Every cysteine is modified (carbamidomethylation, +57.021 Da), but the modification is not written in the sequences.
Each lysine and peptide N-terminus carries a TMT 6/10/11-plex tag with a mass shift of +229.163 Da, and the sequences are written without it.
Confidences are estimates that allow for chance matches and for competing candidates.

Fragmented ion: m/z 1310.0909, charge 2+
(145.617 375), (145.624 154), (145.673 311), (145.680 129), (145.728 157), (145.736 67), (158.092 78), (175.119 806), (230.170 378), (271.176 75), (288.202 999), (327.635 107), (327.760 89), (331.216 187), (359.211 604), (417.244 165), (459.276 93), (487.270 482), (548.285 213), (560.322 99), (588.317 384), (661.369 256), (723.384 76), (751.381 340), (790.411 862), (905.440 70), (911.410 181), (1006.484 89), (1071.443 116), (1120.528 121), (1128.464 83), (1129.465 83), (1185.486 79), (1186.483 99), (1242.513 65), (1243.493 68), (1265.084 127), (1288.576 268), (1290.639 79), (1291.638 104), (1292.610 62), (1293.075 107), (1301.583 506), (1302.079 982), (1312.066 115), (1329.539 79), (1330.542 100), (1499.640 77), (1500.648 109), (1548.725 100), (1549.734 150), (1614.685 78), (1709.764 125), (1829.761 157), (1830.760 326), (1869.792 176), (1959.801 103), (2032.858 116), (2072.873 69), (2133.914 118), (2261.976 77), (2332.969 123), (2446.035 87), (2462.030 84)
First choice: EQTYCCGGGSGLNTDEIMEIR [very high, 99%]
Formula: C103[13C]4H172N29[15N]O40S3; Theoretical neutral mass: 2618.1614 Da; Error: +2.2 ppm; Cleavages seen: 19 of 20; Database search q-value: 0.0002; Protein match: (Fe-S)-binding protein (DQK91_17340, A0A6P1ZEM3); Species: Oceanidesulfovibrio marinus
Matched peaks:
y1-NH3	158.092
y1	175.119
tag ion	230.170
y2-NH3	271.176
y2	288.202
a1	331.216
b1	359.211
y3	417.244
a2	459.276
b2	487.270
y4	548.285
a3	560.322
b3	588.317
y5	661.369
a4	723.384
b4	751.381
y6	790.411
y7	905.440
b5	911.410
y8	1006.484
b6	1071.443
y9	1120.528
b7	1128.464
b7 iso1	1129.465
b8	1185.486
b8 iso1	1186.483
b9	1242.513
y11	1290.639
y11 iso1	1291.638
p-NH3^2+	1301.583
p-NH3^2+ iso1	1302.079
b10	1329.539
b10 iso1	1330.542
b12	1499.640
b12 iso1	1500.648
y15	1548.725
y15 iso1	1549.734
b15	1829.761
b15 iso1	1830.760

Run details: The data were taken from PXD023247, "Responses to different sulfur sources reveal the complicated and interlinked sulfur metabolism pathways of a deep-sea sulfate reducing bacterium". The sample originates from Oceanidesulfovibrio marinus. Conditions of this sample: run type: fraction series; strain: CS1; material: cells. Digested with trypsin. Spectra were recorded on Q Exactive Plus using HCD fragmentation.